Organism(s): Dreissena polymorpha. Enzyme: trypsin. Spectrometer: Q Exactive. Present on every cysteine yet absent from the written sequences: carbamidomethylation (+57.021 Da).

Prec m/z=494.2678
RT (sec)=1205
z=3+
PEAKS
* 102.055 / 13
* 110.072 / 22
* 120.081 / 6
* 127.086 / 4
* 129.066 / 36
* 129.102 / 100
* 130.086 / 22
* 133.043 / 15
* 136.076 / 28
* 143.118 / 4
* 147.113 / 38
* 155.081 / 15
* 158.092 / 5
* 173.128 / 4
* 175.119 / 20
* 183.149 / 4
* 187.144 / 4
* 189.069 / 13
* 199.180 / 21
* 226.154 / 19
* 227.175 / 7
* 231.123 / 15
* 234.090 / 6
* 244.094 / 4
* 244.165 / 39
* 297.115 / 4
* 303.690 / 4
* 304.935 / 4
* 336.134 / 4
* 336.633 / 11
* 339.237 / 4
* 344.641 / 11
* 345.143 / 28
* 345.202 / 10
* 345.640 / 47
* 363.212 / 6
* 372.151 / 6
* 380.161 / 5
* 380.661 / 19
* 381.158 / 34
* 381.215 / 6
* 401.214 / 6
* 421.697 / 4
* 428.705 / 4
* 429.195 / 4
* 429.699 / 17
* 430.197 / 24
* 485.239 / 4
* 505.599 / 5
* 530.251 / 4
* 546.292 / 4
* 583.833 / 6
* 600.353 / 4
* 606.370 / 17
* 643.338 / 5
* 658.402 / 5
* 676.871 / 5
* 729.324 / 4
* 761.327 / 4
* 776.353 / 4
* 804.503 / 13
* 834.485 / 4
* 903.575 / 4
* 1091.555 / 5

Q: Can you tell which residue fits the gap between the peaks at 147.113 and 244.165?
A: That is a gap of 97.052, so it matches proline (P) (residue mass 97.053).

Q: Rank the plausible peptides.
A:
  GAADGFKEVPKHPK [confident]

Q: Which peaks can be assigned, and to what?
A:
imm(E): 102.055
imm(H): 110.072
imm(F): 120.081
b2+: 129.066
y1-H2O+: 129.102
y1-NH3+: 130.086
y1+: 147.113
y2-H2O+: 226.154
internal ADG: 244.094
y2+: 244.165
b4-H2O+: 297.115
y5++: 303.690
y3-H2O+: 363.212
b5+: 372.151
b9-NH3++: 429.699
y10++: 583.833
y5+: 606.370
y12++: 676.871
b8+: 776.353
y7+: 834.485

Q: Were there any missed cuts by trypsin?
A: The chain stayed uncut after K7 and K11, which makes 2.

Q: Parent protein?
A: glutamate--tRNA ligase (DPMN_099583, A0A9D4LF73), residues 526 to 539.